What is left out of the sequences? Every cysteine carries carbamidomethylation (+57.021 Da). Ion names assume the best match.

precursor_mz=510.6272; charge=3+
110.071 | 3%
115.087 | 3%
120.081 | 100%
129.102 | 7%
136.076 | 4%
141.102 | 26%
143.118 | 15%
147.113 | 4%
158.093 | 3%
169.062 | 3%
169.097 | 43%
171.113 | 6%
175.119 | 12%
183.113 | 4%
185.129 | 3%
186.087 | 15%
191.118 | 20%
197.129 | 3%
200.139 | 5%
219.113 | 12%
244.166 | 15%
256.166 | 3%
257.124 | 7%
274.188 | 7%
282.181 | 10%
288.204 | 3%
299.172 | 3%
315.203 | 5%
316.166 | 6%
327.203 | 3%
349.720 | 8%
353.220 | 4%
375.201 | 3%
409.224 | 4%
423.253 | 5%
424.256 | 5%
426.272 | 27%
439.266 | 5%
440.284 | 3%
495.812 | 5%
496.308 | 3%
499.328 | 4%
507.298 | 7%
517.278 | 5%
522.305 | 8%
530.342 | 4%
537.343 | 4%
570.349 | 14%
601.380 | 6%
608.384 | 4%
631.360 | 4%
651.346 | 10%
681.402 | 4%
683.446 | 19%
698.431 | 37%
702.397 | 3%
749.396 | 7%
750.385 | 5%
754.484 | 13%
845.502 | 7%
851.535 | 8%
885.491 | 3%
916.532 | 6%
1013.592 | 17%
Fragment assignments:
147.113: y1+
530.342: y4+
601.380: y5+
698.431: y6+
349.720: y6++
845.502: y7+
423.253: y7++
916.532: y8+
1013.592: y9+
507.298: y9++
219.113: b2+
517.278: b5+
129.102: y1-H2O+
200.139: y3-NH3++
681.402: y6-NH3+
191.118: a2+
257.124: int AAN
282.181: int LPA
299.172: int ANL
316.166: int PAF
120.081: F immonium
ID: FAANLPAFPANLRK (99%)
Chemical formula: C72H112N20O17 | Source protein: 3-hydroxyacyl-CoA dehydrogenase NAD-binding domain-containing protein (OGH68_32585, A0ABY6IG40) | Position in protein: 233-246 | Species: Streptomyces peucetius | Stretches of unproven order: F1-A2, A3-L5, N11-R13

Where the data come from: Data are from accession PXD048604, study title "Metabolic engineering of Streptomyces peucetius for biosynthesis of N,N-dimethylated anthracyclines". Species sampled: Streptomyces peucetius subsp. caesius. The digesting enzyme was trypsin. Spectra from Q Exactive HF, fragmentation method HCD.